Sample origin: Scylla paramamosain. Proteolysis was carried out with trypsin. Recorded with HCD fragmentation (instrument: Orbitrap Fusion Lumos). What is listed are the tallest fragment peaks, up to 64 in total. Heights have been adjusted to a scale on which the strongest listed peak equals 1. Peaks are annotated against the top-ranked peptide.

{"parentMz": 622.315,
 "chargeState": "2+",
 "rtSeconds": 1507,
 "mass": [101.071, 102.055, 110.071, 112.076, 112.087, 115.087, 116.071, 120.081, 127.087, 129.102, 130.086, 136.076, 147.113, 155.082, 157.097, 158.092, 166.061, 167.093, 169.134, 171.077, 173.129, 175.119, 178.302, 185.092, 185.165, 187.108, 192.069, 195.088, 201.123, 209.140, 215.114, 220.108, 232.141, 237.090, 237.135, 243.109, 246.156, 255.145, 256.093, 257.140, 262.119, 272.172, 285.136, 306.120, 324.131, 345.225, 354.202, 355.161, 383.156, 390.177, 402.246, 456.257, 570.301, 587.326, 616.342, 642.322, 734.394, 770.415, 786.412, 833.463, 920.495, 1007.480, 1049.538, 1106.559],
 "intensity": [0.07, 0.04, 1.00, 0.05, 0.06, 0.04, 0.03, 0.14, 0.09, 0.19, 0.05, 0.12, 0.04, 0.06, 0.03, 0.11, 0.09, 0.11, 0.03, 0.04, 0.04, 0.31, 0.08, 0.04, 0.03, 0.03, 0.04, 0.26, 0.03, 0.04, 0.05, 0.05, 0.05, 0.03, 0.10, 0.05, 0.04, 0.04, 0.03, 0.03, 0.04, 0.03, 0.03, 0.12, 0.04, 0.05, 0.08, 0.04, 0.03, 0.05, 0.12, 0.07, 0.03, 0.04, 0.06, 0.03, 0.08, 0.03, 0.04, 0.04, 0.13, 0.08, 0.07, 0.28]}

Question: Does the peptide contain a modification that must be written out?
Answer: None.

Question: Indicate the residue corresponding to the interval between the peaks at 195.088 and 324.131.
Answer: They sit 129.043 apart, and that matches glutamate (E) (residue mass 129.043).

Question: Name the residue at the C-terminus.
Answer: Arginine (R)

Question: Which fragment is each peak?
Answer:
ion	m/z
imm(Q)	101.071
imm(E)	102.055
imm(H)	110.071
imm(R-NH3)	112.087
imm(F)	120.081
y1-NH3	158.092
a2	167.093
y1	175.119
internal SV	187.108
b2	195.088
y2-NH3	215.114
y2	232.141
internal NQ	243.109
internal FN	262.119
b3-H2O	306.120
b3	324.131
y3	345.225
internal FNQ	390.177
y4-NH3	456.257
y5-NH3	570.301
y5	587.326
y6	734.394
y7	833.463
y8	920.495
y9	1049.538
y10	1106.559

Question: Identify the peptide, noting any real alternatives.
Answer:
  HGESVFNQLGR | very high